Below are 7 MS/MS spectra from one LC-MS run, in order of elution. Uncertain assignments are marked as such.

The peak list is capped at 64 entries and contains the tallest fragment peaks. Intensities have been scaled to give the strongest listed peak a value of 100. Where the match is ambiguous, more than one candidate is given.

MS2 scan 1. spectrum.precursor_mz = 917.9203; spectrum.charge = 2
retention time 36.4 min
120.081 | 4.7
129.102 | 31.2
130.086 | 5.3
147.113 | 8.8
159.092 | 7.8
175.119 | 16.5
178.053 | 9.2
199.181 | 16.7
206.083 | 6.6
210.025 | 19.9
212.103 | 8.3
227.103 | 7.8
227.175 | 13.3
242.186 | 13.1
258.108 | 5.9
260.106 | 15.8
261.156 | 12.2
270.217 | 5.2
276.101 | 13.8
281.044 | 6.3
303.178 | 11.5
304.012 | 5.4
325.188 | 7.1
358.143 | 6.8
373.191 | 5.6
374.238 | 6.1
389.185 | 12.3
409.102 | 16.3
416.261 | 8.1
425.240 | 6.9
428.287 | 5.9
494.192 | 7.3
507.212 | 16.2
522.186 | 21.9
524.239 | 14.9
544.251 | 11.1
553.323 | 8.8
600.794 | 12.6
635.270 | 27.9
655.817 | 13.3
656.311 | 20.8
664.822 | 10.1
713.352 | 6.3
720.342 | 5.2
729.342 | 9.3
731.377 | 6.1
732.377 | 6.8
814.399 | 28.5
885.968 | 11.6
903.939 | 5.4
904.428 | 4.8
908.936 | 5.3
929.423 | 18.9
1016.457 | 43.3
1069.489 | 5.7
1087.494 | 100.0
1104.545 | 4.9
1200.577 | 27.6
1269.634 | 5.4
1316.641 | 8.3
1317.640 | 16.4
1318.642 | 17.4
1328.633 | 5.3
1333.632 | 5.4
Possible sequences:
#1 ILC(+47.98)EQIASDTC(+57.02)HLQR (highly likely, 90%)
Modified residues: trioxidation on C3 and carbamidomethylation on C11 | Matched intensity: 58%
What each peak is:
175.119: y1
199.181: a2
227.175: b2
258.108: internal EQ
281.044: internal C(+47.98)E
303.178: y2
409.102: internal C(+47.98)EQ
416.261: y3
507.212: b4
522.186: internal LC(+47.98)EQ
544.251: y9++
553.323: y4
600.794: y10++
635.270: b5
655.817: y11-H2O++
656.311: y11-NH3++
664.822: y11++
713.352: y5
720.342: y12-H2O++
729.342: y12++
814.399: y6
929.423: y7
1016.457: y8
1069.489: y9-H2O
1087.494: y9
1200.577: y10
1328.633: y11

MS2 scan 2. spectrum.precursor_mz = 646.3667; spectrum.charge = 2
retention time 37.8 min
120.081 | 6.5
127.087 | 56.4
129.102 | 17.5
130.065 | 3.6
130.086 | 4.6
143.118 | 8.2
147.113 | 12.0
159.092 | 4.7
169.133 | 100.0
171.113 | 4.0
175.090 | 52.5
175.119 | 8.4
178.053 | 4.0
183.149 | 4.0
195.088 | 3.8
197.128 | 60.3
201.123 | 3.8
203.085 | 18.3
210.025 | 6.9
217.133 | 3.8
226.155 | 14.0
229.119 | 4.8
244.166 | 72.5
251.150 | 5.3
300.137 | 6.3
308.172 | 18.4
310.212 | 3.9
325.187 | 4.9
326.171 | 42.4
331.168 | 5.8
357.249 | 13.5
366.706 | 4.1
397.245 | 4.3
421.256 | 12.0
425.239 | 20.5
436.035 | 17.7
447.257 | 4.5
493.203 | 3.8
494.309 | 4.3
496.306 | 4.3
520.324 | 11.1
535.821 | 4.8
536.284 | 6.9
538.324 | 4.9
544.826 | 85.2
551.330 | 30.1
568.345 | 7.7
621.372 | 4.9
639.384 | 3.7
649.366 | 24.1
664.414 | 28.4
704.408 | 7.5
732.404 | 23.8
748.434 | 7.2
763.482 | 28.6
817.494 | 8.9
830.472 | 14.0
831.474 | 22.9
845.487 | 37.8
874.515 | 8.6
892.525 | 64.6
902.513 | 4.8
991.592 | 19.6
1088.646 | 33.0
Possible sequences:
#1 AMPVEVLGHLPK isolated at M+1 (almost certain, 99%)
Modified residues: none | Matched intensity: 71% | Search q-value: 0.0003
What each peak is:
129.102: y1-H2O
130.086: y1-NH3
143.118: internal LG-CO
147.113: y1
169.133: internal PV-CO
171.113: internal LG
175.090: a2
195.088: internal GH
197.128: internal PV
201.123: internal VE-CO
203.085: b2
226.155: y2-H2O
229.119: internal VE
244.166: y2
251.150: internal HL
300.137: b3
308.172: internal LGH
326.171: internal PVE
357.249: y3
421.256: internal LGHL
425.239: internal PVEV
494.309: y4
535.821: y10-H2O++
538.324: internal PVEVL
544.826: y10++
551.330: y5
664.414: y6
763.482: y7
874.515: y8-H2O
892.525: y8
991.592: y9
1088.646: y10

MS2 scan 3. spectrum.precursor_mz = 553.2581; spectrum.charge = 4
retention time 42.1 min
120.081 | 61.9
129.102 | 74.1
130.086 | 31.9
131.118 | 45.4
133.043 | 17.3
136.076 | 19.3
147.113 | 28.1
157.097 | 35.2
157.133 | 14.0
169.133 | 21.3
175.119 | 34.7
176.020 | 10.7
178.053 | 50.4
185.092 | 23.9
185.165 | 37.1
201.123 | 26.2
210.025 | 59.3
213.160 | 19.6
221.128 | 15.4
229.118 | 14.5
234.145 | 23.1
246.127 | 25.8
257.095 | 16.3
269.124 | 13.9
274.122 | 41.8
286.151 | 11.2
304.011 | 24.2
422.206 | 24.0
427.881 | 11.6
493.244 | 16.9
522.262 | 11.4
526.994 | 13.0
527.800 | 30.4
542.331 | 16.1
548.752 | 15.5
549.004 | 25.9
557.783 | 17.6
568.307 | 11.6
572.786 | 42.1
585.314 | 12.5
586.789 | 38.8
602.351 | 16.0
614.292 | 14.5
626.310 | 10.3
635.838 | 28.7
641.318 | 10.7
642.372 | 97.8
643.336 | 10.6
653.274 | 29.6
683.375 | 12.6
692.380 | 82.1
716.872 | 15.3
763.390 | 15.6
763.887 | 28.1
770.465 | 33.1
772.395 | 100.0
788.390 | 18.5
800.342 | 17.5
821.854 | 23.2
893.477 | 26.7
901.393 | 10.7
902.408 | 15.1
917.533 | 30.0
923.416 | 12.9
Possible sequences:
#1 SPVGVQPILNEHTFC(+57.02)AGMSK and a calcium ion in place of two protons (+37.947 Da), position not fixed by the fragments (highly likely, 90%)
What each peak is:
120.081: F immonium
129.102: y1-H2O
130.086: y1-NH3
133.043: C(cam) immonium
147.113: y1
157.097: a2
185.092: b2
234.145: y2
422.206: y4
493.244: y5
548.752: precursor-H2O++++
549.004: precursor-NH3++++
568.307: b6
653.274: y6
800.342: y7
821.854: y14++
901.393: y8
923.416: b17++

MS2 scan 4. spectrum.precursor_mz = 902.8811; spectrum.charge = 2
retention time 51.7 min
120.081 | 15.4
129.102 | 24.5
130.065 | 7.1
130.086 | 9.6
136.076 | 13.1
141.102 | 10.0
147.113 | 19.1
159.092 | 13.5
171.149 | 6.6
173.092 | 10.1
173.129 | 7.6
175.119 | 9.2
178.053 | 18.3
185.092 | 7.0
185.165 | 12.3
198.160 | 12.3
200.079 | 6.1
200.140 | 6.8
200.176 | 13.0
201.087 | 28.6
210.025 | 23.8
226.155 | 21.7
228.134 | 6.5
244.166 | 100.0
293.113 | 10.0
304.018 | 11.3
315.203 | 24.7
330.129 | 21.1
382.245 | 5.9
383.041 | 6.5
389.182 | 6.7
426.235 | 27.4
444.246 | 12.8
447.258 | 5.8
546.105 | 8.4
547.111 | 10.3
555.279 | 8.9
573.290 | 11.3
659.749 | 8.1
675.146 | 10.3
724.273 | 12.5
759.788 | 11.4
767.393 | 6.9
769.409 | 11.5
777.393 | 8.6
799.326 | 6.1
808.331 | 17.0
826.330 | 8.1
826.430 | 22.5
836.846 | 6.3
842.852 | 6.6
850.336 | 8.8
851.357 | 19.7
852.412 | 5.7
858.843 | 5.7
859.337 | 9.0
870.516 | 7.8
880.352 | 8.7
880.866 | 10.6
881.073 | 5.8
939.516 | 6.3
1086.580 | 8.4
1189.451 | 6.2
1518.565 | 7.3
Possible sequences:
#1 AEEYEFLTPVEEAPK and an iron(III) ion in place of three protons (+52.911 Da), position not fixed by the fragments (highly likely, 90%)
What each peak is:
120.081: F immonium
129.102: y1-H2O
130.086: y1-NH3
136.076: Y immonium
147.113: y1
173.092: a2
201.087: b2
226.155: y2-H2O
244.166: y2
293.113: internal EY
315.203: y3
330.129: b3
426.235: y4-H2O
444.246: y4
555.279: y5-H2O
573.290: y5
675.146: b5
769.409: y7
858.843: y14-NH3++
859.337: y14-NH3++ 13C

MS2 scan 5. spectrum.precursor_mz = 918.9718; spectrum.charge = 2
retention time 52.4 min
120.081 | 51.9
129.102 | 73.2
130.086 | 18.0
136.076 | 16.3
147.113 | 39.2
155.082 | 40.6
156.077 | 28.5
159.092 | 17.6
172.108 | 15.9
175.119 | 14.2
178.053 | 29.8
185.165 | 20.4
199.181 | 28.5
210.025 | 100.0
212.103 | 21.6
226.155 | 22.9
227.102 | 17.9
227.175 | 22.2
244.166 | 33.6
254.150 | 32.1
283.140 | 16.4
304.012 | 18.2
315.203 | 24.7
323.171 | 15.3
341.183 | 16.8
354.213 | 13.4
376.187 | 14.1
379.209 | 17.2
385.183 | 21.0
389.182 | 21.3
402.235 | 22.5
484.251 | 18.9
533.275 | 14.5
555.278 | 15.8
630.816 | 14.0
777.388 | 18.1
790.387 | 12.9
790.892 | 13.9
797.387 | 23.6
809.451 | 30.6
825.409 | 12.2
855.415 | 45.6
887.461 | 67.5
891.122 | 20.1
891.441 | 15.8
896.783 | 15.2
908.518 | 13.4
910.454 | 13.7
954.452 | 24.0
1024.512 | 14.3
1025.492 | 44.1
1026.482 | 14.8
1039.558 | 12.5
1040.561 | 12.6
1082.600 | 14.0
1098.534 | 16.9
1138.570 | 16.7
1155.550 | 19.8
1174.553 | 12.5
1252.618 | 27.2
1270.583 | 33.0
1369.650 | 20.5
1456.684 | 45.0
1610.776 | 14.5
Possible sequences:
#1 ILSGDVNLAESDLAYTR (highly likely, 90%)
Modified residues: none | Matched intensity: 15% | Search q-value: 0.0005 | Specificity: one end was not made by the enzyme
What each peak is:
136.076: Y immonium
175.119: y1
199.181: a2
227.175: b2
825.409: y7
910.454: precursor-NH3++
954.452: y8
1025.492: y9
1138.570: y10
1252.618: y11
1610.776: y15

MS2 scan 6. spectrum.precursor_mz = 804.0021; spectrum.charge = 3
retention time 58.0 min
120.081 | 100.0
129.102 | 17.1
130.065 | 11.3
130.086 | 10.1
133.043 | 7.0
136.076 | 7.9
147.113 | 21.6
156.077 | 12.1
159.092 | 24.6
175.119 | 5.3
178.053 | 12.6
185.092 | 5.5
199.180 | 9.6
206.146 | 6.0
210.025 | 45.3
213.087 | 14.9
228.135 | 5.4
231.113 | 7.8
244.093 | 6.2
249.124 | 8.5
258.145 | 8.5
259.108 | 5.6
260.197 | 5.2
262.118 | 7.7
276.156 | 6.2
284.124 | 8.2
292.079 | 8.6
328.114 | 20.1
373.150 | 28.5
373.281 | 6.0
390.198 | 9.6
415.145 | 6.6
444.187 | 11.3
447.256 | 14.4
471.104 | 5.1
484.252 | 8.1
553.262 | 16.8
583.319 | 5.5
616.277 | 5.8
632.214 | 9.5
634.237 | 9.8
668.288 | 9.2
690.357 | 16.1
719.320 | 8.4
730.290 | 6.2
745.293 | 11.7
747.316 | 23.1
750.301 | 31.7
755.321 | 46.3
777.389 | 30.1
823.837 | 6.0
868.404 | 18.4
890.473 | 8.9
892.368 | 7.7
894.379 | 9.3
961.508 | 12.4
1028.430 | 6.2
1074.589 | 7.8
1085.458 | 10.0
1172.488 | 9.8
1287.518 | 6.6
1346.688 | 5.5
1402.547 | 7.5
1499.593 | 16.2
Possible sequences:
#1 M(+15.99)C(+57.02)VENIFPDDSGC(+57.02)ISDYNEK isolated at M+1 (almost certain, 98%)
Modified residues: oxidation on M1, carbamidomethylation on C2 and carbamidomethylation on C13 | Matched intensity: 53% | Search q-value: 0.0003
What each peak is:
120.081: F immonium
129.102: y1-H2O
130.086: y1-NH3
133.043: C(cam) immonium
136.076: Y immonium
147.113: y1
185.092: internal PD-CO
213.087: internal PD
228.135: internal NI
244.093: internal EN
258.145: y2-H2O
276.156: y2
328.114: internal PDD
390.198: y3
415.145: internal PDDS
553.262: y4
632.214: b5-H2O
668.288: y5
745.293: b6-H2O
750.301: y13++
755.321: y6
823.837: y14++
868.404: y7
892.368: b7-H2O
1028.430: y8
1085.458: y9
1172.488: y10
1287.518: y11
1402.547: y12
1499.593: y13

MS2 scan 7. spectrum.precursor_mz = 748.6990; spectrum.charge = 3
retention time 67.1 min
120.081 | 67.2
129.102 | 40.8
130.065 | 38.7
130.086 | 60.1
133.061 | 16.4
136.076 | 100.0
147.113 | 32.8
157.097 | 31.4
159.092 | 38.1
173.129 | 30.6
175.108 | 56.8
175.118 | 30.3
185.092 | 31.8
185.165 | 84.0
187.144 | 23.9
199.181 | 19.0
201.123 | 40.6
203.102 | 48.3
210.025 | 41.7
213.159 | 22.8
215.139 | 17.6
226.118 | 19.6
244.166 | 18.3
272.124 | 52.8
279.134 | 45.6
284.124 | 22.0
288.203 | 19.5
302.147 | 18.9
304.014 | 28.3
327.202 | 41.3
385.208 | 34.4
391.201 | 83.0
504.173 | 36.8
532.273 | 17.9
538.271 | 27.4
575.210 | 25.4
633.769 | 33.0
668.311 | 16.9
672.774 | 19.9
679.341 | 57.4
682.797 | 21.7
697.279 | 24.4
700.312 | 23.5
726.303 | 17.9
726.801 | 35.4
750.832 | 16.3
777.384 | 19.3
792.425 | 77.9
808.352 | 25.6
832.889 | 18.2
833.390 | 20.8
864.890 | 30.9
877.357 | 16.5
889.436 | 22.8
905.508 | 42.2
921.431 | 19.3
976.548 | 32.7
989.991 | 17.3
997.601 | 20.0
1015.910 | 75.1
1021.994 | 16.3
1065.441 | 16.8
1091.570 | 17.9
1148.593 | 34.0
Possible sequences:
#1 TTSLILDTPQAADLDEFPM(+15.99)K with a sodium ion in place of a proton (+21.982 Da); the site is not settled (about even, 40%)
#2 something else (about even, 60%)
What each peak is:
120.081: F immonium
129.102: y1-H2O
130.086: y1-NH3
147.113: y1
175.108: a2
185.092: b2-H2O
203.102: b2
272.124: b3-H2O
327.202: y3-CH4SO
385.208: b4-H2O
391.201: y3
538.271: y4
668.311: y12-CH4SO++
700.312: y12++
750.832: y13++
808.352: y14++
832.889: y15-CH4SO++
833.390: y15-CH4SO++ 13C
864.890: y15++
889.436: y16-CH4SO++
921.431: y16++

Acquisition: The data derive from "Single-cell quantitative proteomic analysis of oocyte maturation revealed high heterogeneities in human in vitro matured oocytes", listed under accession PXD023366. The sample comes from Homo sapiens. Protease: trypsin. Measured on Q Exactive HF (HCD).